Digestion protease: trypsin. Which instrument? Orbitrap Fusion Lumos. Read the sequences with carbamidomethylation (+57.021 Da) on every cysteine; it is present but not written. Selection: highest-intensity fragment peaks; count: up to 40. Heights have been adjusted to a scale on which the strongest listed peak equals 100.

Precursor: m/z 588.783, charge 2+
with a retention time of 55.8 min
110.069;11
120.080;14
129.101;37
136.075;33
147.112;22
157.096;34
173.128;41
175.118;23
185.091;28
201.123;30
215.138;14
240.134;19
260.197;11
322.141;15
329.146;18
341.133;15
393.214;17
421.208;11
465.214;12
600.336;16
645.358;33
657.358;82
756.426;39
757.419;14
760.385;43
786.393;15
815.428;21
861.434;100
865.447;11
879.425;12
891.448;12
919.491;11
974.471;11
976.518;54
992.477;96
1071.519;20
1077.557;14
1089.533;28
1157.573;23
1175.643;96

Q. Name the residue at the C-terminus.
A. Arginine (R).

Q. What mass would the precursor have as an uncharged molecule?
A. Evaluating 2 × (m/z − 1.00728) gives 1175.551 Da.

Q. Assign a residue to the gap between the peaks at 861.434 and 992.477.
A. It works out to 131.043, which fits methionine (M) (residue mass 131.040).

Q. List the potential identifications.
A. SPMTDEEVLR [0.99]

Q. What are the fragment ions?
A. a2 = 157.096; y1 = 175.118; b2 = 185.091; y5 = 645.358; y6 = 760.385; y7 = 861.434; y8-H2O = 974.471; y8 = 992.477; y9-H2O = 1071.519; y9 = 1089.533
Probably mixed in: VTGYVGPDQLK [z=2] - y1 = 147.112; b2 = 201.123; y2 = 260.197; b4 = 421.208; y5 = 600.336; y6 = 657.358; y7 = 756.426; y8 = 919.491; y9 = 976.518; y10 = 1077.557